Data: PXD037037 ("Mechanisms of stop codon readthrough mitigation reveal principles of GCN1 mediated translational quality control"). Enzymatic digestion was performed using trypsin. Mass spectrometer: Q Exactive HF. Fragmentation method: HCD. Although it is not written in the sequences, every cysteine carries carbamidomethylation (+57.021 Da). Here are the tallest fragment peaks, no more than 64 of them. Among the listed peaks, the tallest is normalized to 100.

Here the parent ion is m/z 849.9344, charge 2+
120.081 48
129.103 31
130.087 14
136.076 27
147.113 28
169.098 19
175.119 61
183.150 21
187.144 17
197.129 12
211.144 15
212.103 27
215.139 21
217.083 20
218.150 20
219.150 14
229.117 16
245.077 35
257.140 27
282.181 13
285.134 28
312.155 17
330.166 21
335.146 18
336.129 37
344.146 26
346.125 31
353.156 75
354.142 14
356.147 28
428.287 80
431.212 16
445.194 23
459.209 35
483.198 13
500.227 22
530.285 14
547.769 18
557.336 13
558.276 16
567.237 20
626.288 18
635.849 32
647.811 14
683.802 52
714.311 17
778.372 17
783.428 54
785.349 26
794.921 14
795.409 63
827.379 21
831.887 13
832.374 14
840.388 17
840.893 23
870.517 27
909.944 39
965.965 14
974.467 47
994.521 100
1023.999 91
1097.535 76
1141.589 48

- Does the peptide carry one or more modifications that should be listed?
  No.

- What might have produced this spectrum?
  1. LTDEVFPNPEEPIAK (confidence 99%)

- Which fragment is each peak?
    147.113 y_1
  218.150 y_2
  428.287 y_4
  557.336 y_5
  783.428 y_7
  994.521 y_9
  1141.589 y_10
  215.139 b_2
  330.166 b_3
  459.209 b_4
  558.276 b_5
  129.103 y_1-H2O
  130.087 y_1-NH3
  197.129 b_2-H2O
  312.155 b_3-H2O
  187.144 a_2
  431.212 a_4
  530.285 a_5
  282.181 internal PIA
  344.146 internal DEV
  346.125 internal TDE
  356.147 internal PEE
  445.194 internal TDEV
  567.237 internal PNPEE
  120.081 Imm-F

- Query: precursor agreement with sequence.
  By calculation the m/z is 849.9329, which means an error of +1.8 ppm.

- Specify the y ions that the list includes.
  y1, y2, y4, y5, y7, y9 and y10.

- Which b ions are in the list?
  b2, b3, b4 and b5.

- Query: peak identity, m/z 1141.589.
  The signal at m/z 1141.589 corresponds to y_10, namely the last 10 residues (FPNPEEPIAK), charge 1+.